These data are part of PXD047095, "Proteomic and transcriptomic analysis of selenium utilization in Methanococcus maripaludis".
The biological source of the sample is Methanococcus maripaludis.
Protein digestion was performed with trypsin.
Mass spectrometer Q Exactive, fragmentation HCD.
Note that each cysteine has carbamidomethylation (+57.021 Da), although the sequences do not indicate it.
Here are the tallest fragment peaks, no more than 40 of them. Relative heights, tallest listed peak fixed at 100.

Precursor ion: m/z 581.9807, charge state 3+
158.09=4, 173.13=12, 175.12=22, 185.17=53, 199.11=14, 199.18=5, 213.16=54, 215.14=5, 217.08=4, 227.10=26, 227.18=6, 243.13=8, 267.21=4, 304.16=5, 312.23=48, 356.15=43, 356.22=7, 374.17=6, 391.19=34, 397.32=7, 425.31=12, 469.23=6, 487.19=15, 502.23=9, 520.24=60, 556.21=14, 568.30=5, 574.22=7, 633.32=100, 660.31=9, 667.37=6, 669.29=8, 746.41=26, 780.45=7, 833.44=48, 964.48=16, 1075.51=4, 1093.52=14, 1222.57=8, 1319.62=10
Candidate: IVVIPEEMSILESER (low); alternatively LVVIPEEMSILESER (low)
The sequence fits with Ile and with Leu.
Observed mass: 1742.920 Da
Peak annotations (top candidate):
158.09=4 [y1-NH3], 173.13=12 [?], 175.12=22 [y1], 185.17=53 [a2], 199.11=14 [internal PE-CO], 199.18=5 [internal IL-CO], 213.16=54 [b2], 215.14=5 [internal LE-CO], 217.08=4 [internal ES], 227.10=26 [internal PE], 227.18=6 [internal IL], 243.13=8 [internal LE], 267.21=4 [?], 304.16=5 [y2], 312.23=48 [b3], 356.15=43 [internal PEE], 356.22=7 [internal ILE], 374.17=6 [y3-NH3], 391.19=34 [y3], 397.32=7 [a4], 425.31=12 [b4], 469.23=6 [internal IPEE], 487.19=15 [internal PEEM], 502.23=9 [y4-H2O], 520.24=60 [y4], 556.21=14 [?], 568.30=5 [?], 574.22=7 [internal PEEMS], 633.32=100 [y5], 660.31=9 [y11++], 667.37=6 [?], 669.29=8 [?], 746.41=26 [y6], 780.45=7 [b7], 833.44=48 [y7], 964.48=16 [y8], 1075.51=4 [y9-H2O], 1093.52=14 [y9], 1222.57=8 [y10], 1319.62=10 [y11]